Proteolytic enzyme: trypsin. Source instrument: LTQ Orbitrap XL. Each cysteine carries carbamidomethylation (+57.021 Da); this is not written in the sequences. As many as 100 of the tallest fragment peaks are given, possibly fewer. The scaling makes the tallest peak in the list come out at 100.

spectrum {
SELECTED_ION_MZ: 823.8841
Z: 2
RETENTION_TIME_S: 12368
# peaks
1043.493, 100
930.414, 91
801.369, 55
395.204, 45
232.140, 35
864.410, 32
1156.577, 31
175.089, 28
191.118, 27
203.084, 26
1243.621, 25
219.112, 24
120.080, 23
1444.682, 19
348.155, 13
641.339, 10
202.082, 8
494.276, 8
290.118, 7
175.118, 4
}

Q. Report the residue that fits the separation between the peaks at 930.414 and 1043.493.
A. Gap of 113.079 observed, consistent with residue mass 113.084 for leucine or isoleucine (L/I).

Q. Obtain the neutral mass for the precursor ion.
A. Computed: 1645.754 Da. Method: (m/z − 1.00728) × 2.

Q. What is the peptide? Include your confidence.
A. MASNSLLECFVYGR
Assignment confidence: 99%

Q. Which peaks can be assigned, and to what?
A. y8 = 1043.49; y7 = 930.41; y6 = 801.37; y3 = 395.20; y2 = 232.14; y9 = 1156.58; a2 = 175.09; b2 = 203.08; y10 = 1243.62; immonium F = 120.08; y12 = 1444.68; y5 = 641.34; internal-SN = 202.08; y4 = 494.28; b3 = 290.12; y1 = 175.12

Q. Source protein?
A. L-aspartate oxidase (nadB, Q88MZ2), residues 387 to 400.

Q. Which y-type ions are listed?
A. y1, y2, y3, y4, y5, y6, y7, y8, y9, y10 and y12.